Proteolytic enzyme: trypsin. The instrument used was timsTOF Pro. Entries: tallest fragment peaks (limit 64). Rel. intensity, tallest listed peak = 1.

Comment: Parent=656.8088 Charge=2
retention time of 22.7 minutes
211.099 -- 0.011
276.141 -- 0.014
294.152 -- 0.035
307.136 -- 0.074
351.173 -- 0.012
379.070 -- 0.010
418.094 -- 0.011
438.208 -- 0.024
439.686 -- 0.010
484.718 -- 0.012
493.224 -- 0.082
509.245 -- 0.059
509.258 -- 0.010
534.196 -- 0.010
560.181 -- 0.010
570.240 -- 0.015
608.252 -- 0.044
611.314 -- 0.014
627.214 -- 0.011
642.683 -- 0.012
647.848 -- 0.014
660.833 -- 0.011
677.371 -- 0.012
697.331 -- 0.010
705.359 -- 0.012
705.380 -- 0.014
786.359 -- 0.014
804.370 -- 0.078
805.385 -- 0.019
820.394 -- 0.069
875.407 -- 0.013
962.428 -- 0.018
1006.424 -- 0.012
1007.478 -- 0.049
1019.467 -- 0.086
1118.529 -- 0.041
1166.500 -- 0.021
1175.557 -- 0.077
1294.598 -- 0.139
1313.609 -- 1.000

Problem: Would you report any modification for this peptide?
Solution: Yes, the peptide carries carbamidomethylation on C11.

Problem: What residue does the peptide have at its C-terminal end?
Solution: Lysine, written K.

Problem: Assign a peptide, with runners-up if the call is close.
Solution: HGVGSAPVDWC(+57.02)K
Certainty: confident, 99%

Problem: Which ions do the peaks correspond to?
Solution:
b3-H2O+ 276.141
b3+ 294.152
b4+ 351.173
b5+ 438.208
y3+ 493.224
b6+ 509.245
y4+ 608.252
a8+ 677.371
b8+ 705.359
y6-H2O+ 786.359
y6+ 804.370
b9+ 820.394
y7+ 875.407
y8+ 962.428
y9+ 1019.467
y10+ 1118.529
b11+ 1166.500
y11+ 1175.557

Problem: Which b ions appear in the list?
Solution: b3, b4, b5, b6, b8, b9 and b11.

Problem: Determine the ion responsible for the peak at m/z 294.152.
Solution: The peak at m/z 294.152 is the ion b3+, which here means the first 3 residues (HGV), charge 1+.